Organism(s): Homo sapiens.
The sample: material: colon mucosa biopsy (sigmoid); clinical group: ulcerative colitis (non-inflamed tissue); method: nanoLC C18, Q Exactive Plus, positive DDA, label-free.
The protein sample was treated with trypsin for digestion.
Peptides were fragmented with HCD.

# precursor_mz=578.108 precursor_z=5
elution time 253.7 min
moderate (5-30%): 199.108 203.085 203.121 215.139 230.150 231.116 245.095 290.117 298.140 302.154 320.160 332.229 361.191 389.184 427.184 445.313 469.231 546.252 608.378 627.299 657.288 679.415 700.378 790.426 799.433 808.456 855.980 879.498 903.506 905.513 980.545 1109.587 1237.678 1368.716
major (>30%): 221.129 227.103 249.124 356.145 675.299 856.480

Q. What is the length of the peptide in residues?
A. Length: 26 residues.

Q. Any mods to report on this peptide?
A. No, nothing to report.

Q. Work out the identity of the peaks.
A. a2 at 221.129; int(PEE) at 356.145; b2 at 249.124; int(PE) at 227.103; b6 at 675.299; y15(2+) 13C at 856.480; y6 at 679.415; y7 at 808.456; int(SAM) at 290.117; y3 at 332.229; y15(2+) at 855.980; y10 at 1109.587; y4 at 445.313; y5 at 608.378; b3 at 320.160; y9 at 980.545; y14(2+) at 799.433; y8 at 879.498; int(PE-28) at 199.108; y16(2+) at 905.513; b6-18 at 657.288; y11 at 1237.678; int(APEE) at 427.184; y12 at 1368.716; int(MKE) at 389.184; b2-18 at 231.116; int(LT) at 215.139; int(PEEI) at 469.231; y14-18(2+) at 790.426; int(TK) at 230.150; b3-18 at 302.154; int(APE) at 298.140; int(AM) at 203.085; y19(3+) at 700.378; int(TKM) at 361.191; b5 at 546.252; int(PEEISA) at 627.299

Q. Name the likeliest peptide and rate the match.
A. TFAPEEISAMVLTKMKETAEAYLGKK (99%)